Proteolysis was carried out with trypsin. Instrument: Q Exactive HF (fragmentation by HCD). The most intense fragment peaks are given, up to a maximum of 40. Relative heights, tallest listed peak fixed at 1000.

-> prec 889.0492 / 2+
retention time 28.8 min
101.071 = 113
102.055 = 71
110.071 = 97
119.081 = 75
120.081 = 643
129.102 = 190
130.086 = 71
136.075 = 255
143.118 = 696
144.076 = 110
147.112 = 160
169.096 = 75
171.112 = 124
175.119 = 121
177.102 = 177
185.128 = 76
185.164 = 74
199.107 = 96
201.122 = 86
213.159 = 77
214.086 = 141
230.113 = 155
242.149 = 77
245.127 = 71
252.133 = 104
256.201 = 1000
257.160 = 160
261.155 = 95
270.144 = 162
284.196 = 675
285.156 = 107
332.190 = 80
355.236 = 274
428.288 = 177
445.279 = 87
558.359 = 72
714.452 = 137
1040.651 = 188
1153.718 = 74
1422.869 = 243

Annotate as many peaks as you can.
y1-H2O+ (129.102) | y1-NH3+ (130.086) | a1+ (143.118) | y1+ (147.112) | AP internal (169.096) | b1+ (171.112) | LA internal (185.128) | LV-CO internal (185.164) | PT internal (199.107) | LV internal (213.159) | ALG internal (242.149) | APT-H2O internal (252.133) | a2+ (256.201) | y2+ (261.155) | APT internal (270.144) | b2+ (284.196) | y3+ (332.190) | b3+ (355.236) | y4+ (445.279) | y5+ (558.359) | y7+ (714.452) | y11+ (1040.651) | y12+ (1153.718) | y15+ (1422.869)

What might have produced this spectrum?
1. (cam)-LLAPTALGGLVGVLLANK 90%

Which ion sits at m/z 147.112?
For m/z 147.112, the assignment is y1+: the last residue (K), charge 1+.

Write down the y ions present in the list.
y1, y2, y3, y4, y5, y7, y11, y12 and y15.

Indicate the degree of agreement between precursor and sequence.
A theoretical m/z of 889.0509 puts the error at -1.9 ppm.